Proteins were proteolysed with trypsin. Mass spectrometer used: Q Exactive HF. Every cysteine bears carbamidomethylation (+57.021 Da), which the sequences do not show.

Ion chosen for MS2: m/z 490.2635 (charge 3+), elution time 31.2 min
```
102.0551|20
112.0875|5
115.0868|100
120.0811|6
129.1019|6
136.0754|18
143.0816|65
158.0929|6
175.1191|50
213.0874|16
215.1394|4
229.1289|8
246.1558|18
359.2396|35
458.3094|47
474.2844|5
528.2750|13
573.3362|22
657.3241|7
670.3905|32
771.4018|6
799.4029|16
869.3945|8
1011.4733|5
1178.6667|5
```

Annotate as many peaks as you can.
[(175.1191, "y1"), (246.1558, "y2"), (359.2396, "y3"), (458.3094, "y4"), (573.3362, "y5"), (670.3905, "y6"), (143.0816, "b2"), (799.4029, "b7"), (1011.4733, "b9"), (158.0929, "y1-NH3"), (229.1289, "y2-NH3"), (115.0868, "a2"), (771.4018, "a7"), (213.0874, "int. PD"), (528.2750, "int. ELRE"), (102.0551, "immonium E"), (112.0875, "immonium R-NH3")]

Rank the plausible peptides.
AAELREEPDVLAR, probability 99%

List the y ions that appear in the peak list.
y1, y2, y3, y4, y5 and y6.

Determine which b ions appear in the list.
b2, b7 and b9.

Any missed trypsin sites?
1 in total, after R5.

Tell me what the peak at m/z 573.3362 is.
m/z 573.3362 = y5; the last 5 residues (DVLAR), charge 1+.